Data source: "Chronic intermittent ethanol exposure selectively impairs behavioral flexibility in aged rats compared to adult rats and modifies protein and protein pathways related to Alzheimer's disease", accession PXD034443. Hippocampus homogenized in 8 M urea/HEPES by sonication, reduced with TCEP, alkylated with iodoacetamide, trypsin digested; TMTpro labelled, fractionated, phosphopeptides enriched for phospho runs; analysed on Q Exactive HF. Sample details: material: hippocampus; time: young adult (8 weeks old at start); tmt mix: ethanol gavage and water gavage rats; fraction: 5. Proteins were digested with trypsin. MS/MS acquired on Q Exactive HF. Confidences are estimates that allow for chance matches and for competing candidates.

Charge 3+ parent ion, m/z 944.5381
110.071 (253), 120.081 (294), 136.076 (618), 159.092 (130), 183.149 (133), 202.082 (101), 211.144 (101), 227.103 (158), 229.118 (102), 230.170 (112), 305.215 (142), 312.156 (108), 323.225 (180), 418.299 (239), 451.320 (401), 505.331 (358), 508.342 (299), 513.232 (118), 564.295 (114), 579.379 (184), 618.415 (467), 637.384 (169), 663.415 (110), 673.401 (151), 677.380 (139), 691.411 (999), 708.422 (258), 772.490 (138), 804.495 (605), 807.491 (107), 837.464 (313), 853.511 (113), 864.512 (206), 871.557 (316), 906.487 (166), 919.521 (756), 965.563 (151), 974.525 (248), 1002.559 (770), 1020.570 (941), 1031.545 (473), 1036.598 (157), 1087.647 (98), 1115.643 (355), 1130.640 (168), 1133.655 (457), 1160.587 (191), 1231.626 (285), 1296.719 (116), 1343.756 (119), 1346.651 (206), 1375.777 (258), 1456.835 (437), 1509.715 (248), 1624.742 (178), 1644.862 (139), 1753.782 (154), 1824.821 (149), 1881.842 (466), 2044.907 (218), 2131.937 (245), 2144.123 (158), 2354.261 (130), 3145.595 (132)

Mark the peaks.
cleaved tag (305.215), y1 (451.320), b2 (505.331), y2 (508.342), internal-PGVSGD (513.232), b3 (618.415), y3 (637.384), b5 (772.490), y5 (807.491), y6 (864.512), b6 (871.557), y7 (965.563), y8 (1036.598), b9 (1130.640), b11 (1343.756), y11 (1375.777), b12 (1456.835)

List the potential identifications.
[+304.2071]-VTLPGVSGDVNLPEIATGGLEGK[+304.2071], very high